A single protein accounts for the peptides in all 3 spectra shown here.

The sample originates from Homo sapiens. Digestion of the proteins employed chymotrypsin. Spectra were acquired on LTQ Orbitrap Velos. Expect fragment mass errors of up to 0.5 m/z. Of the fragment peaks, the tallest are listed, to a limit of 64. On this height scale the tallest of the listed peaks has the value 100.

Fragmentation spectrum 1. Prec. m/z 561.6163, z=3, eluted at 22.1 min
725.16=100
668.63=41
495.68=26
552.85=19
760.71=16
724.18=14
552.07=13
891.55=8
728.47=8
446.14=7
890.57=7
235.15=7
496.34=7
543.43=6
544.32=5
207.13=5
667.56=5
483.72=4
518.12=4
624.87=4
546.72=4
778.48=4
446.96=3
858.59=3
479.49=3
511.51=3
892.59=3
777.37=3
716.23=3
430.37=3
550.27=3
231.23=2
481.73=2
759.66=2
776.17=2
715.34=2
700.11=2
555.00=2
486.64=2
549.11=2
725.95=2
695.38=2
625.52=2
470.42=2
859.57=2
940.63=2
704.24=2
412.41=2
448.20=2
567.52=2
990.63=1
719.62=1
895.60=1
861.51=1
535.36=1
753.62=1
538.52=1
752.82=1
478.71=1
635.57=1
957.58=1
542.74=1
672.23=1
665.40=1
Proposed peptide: YAISNIEVIGRC[+57.0215]KC[+57.0215]
Assignment confidence: very high
Ions assigned:
m/z 207.13: a2+
m/z 235.15: b2+
m/z 511.51: y8++
m/z 624.87: y10++
m/z 668.63: y11++
m/z 725.16: y12++
m/z 760.71: y13++
m/z 890.57: b8+

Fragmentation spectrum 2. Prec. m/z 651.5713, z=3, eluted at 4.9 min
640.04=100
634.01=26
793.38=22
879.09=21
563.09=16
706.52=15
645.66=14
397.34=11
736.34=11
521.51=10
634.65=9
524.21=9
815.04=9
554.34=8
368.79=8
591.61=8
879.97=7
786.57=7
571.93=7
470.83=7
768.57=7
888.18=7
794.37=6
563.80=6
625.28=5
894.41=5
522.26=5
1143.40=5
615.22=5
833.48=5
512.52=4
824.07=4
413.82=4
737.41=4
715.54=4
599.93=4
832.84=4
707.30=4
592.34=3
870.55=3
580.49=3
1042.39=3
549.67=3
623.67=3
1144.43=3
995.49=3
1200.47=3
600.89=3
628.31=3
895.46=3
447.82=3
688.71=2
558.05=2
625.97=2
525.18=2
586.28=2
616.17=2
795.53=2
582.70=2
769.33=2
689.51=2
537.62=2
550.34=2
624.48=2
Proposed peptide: QC[+57.0215]EC[+57.0215]EHNTTGPDC[+57.0215]GKC[+57.0215]
Assignment confidence: very high
Ions assigned:
m/z 397.34: y7++
m/z 447.82: y8++
m/z 521.51: b8-H2O++
m/z 524.21: y4+
m/z 525.18: y4+ isotope
m/z 645.66: precursor-H2O+++
m/z 706.52: b12-H2O++
m/z 736.34: y6+
m/z 737.41: y6+ isotope
m/z 768.57: y13++
m/z 793.38: y7+
m/z 794.37: y7+ isotope
m/z 815.04: b14-H2O++
m/z 832.84: y14++
m/z 879.09: b15-H2O++
m/z 894.41: y8+
m/z 895.46: y8+ isotope
m/z 995.49: y9+

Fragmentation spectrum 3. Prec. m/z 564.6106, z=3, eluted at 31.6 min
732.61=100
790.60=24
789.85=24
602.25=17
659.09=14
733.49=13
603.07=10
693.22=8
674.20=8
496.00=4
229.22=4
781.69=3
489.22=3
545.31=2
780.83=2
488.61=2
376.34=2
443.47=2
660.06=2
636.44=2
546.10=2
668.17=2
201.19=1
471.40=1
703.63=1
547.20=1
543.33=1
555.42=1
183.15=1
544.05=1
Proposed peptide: IDFLNVVTC[+57.0215]VSC[+57.0215]KH
Assignment confidence: very high
Ions assigned:
m/z 229.22: b2+
m/z 376.34: b3+
m/z 488.61: y12+++
m/z 489.22: b4+
m/z 496.00: y8++
m/z 545.31: y9++
m/z 602.25: y10++
m/z 659.09: y11++
m/z 732.61: y12++
m/z 780.83: y13-H2O++
m/z 789.85: y13++

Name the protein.
Netrin-G2 (NTNG2, Q96CW9).

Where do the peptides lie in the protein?
YAISNIEVIGRCKC (276-289), QCECEHNTTGPDCGKC (304-319), IDFLNVVTCVSCKH (365-378).

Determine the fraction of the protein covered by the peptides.
The coverage comes to 44 of 530 residues, or 8%.